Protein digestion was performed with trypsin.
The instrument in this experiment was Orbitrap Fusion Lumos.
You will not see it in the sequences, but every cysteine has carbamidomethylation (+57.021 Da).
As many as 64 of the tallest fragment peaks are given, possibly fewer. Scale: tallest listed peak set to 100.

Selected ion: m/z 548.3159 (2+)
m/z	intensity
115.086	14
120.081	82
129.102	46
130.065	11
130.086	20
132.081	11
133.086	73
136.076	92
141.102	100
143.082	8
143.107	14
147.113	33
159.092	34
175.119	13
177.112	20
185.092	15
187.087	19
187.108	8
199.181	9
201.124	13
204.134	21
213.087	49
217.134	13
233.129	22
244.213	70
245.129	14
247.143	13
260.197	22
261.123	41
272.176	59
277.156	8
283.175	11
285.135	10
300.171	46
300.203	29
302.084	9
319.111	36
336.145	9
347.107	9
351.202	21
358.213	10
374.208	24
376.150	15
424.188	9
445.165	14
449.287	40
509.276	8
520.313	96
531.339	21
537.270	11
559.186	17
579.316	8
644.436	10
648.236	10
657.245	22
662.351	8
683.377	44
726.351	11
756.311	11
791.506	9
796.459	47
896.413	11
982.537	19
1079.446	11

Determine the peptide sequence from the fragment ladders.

In neutral form, the 2+ precursor at m/z 548.3159 has a mass of 1094.617 Da.

The y series is read from the C-terminus and starts from water plus a proton (19.018):
y1 147.113: +128.095 = K
y2 260.197: +113.084 = L/I
y4 520.313: +260.116 = a gap consistent with L/I + M(+15.99), or P + Y
y5 683.377: +163.064 = Y
y6 796.459: +113.082 = L/I
y7 982.537: +186.078 = W
The whole peptide (MH+) lies 113.09 above the last y ion, matching L/I

So far the sequence reads LWLY[260.116]LK, with masses in place of the unread parts. Leu and Ile weigh the same, so both are written L.

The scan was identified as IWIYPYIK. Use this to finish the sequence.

The gap of 260.116 is PY, calculated 260.116.
Its calculated mass is 1094.616 Da, and the precursor gives 1094.617.

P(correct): 99%
Interpreted peaks: 147.113 y1, 260.197 y2, 520.313 y4, 683.377 y5, 796.459 y6, 982.537 y7, 300.171 b2, 129.102 y1-18, 130.086 y1-17, 272.176 a2, 374.208 internal IYP, 424.188 internal YPY, 537.270 internal IYPY, 136.076 Imm-Y, 159.092 Imm-W